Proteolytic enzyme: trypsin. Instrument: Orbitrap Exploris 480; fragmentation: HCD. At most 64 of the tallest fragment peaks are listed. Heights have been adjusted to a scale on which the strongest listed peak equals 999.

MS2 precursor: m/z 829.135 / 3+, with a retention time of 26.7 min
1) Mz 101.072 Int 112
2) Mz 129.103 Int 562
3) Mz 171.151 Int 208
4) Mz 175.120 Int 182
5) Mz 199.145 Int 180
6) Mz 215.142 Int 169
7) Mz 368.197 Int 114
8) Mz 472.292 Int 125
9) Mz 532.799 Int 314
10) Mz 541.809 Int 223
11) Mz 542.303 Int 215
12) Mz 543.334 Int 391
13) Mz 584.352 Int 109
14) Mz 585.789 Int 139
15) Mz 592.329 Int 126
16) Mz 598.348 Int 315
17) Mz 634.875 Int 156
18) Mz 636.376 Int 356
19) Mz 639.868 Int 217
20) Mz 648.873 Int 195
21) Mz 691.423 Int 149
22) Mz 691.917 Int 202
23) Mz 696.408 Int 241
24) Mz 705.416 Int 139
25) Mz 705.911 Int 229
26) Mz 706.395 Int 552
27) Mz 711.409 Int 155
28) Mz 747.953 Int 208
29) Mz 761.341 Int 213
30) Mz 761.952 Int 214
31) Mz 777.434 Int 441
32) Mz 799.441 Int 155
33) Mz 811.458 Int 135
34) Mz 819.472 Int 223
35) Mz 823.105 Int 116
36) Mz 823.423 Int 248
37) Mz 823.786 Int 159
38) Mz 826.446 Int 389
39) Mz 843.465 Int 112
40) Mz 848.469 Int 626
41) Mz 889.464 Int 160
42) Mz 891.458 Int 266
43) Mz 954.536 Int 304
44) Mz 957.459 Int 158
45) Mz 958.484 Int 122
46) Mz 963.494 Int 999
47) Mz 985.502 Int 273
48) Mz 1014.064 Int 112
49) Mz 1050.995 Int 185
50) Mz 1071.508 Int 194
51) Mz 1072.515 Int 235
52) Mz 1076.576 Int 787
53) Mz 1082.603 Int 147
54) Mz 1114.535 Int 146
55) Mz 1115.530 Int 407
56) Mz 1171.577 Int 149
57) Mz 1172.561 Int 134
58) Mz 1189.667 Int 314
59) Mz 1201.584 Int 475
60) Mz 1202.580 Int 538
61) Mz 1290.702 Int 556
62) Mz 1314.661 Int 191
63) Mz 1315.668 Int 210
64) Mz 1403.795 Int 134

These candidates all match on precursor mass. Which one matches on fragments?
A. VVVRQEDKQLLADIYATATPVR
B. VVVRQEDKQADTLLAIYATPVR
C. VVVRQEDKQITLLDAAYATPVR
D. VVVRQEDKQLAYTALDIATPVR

(C)
In terms of matched b and y ions, the counts are 12 for A, 12 for B, 22 for C and 12 for D.

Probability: 99%
Annotation: y9 = 963.494; y10 = 1076.576; y8 = 848.469; y12 = 1290.702; y6 = 706.395; y7 = 777.434; y5 = 543.334; b7 = 826.446; b10++ = 598.348; y11 = 1189.667; b9-H2O++ = 532.799; b8 = 954.536; b12-H2O++ = 696.408; b12++ isotope = 705.911; b9++ = 541.809; b14++ = 819.472; b11-H2O++ = 639.868; b13++ = 761.952; a2 = 171.151; b11++ = 648.873; y1 = 175.120; b2 = 199.145; IT internal = 215.142; b6 = 711.409; b9 = 1082.603; b12++ = 705.416; y13 = 1403.795; y4 = 472.292; immonium Q = 101.072